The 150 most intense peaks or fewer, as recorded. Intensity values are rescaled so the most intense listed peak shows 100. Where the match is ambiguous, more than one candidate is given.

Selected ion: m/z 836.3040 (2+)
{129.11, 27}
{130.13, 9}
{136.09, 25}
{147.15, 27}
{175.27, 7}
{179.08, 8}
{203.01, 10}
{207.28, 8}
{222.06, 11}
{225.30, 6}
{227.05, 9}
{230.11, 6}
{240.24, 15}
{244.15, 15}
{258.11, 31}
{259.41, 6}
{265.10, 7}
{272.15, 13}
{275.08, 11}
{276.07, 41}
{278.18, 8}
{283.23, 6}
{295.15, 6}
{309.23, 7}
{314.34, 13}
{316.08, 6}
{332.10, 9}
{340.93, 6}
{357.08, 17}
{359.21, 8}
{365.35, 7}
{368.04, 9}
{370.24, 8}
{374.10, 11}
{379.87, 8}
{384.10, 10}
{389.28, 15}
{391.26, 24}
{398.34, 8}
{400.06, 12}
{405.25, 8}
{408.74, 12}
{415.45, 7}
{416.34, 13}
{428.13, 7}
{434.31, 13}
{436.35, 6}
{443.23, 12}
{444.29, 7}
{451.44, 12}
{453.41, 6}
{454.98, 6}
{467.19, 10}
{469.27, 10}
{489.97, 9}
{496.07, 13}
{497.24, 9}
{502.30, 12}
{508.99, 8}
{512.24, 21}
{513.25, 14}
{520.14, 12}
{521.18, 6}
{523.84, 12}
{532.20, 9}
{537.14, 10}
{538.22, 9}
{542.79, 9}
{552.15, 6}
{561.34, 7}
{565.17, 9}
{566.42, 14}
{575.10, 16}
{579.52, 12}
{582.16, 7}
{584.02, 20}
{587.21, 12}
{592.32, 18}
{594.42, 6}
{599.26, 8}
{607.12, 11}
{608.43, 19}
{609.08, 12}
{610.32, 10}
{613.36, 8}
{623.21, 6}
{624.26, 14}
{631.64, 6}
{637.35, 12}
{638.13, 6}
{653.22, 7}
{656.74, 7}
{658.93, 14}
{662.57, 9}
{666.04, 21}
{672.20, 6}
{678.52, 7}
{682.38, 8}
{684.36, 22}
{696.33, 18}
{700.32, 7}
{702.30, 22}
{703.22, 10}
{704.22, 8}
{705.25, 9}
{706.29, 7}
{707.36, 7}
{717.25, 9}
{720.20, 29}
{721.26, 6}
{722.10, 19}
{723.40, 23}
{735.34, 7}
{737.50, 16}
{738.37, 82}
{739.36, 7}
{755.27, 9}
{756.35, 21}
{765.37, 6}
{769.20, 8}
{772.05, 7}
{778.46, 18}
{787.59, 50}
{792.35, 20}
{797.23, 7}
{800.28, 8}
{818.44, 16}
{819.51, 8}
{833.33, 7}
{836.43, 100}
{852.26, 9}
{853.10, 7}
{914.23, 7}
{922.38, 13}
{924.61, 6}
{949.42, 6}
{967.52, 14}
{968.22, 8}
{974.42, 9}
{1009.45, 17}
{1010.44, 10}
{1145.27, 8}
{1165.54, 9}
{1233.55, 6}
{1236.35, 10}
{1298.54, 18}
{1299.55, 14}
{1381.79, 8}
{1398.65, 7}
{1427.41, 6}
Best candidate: KDDS[Phospho]HSAEDSEDEK
Chance of being right: 98%
Other contenders: none close
PTMs: phosphorylation on S4; Molecular formula: C61H95N18O35P; Monoisotopic mass: 1670.5945 Da; Protein: Nuclear ubiquitous casein and cyclin-dependent kinase substrate 1 (Nucks1, Q80XU3); Residues: 70-83; Organism: Mus musculus
Annotation: 787.59 (precursor-H3PO4++) | 276.07 (y2) | 258.11 (y2-H2O) | 147.15 (y1) | 129.11 (y1-H2O) | 391.26 (y3) | 723.40 (b7-H3PO4 or y13-H3PO4++) | 722.10 (y6 or a6) | 1298.54 (b12-H3PO4) | 1009.45 (y9) | 244.15 (b2) | 1299.55 (b12-H3PO4 M+1) | 922.38 (y8) | 520.14 (y4) | 607.12 (y5) | 1010.44 (y9 M+1) | 565.17 (b5-H3PO4) | 227.05 (b2-NH3) | 852.26 (b8-H3PO4) | 359.21 (b3) | 508.99 (b4-NH3) | 428.13 (b4-H3PO4) | 1427.41 (b13-H3PO4) | 340.93 (b3-H2O)

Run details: The specimen is from Mus musculus. Which instrument? Orbitrap Fusion Lumos. Fragments were measured at unit resolution, so match them within 0.5 m/z.